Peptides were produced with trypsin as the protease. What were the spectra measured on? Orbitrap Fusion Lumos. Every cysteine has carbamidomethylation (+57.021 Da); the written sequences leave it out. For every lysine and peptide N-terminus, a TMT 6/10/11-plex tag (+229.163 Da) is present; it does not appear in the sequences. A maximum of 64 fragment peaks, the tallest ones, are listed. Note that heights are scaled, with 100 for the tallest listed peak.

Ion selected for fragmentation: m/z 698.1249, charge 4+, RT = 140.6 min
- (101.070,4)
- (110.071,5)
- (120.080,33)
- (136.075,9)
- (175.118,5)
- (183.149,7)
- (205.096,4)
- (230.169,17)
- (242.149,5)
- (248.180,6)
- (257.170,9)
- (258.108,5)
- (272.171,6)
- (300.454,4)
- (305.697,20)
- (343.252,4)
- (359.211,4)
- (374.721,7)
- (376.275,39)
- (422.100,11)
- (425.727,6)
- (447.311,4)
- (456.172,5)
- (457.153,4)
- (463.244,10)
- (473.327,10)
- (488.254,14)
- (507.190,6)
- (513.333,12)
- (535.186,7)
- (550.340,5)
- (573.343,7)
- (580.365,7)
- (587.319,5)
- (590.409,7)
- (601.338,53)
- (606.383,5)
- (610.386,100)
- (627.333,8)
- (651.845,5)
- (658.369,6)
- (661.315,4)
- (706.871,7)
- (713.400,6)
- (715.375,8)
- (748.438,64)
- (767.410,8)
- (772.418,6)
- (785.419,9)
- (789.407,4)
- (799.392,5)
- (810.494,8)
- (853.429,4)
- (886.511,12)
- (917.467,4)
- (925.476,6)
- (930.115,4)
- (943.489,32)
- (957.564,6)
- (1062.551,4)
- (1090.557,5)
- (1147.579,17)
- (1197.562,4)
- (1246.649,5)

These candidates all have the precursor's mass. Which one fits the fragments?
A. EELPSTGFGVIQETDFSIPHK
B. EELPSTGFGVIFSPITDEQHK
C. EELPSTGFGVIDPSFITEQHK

(A)

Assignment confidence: 0.99
Peak identities:
610.386	y(3)
601.338	b(3)
376.275	y(1)
120.080	imm(F)
943.489	b(7)
305.697	y(3) 2+
1147.579	b(9)
230.169	tag ion
488.254	b(2)
513.333	y(2)
785.419	b(5)
257.170	y(2) 2+
767.410	b(5)-H2O
810.494	y(5)
573.343	a(3)
706.871	y(10)-H2O 2+
772.418	y(11) 2+
925.476	b(7)-H2O
957.564	y(6)
1090.557	b(8)
242.149	int. IQ
1246.649	b(10)
651.845	y(9) 2+
110.071	imm(H)
258.108	int. QE
587.319	y(8) 2+
359.211	b(1)
101.070	imm(Q)
205.096	int. GF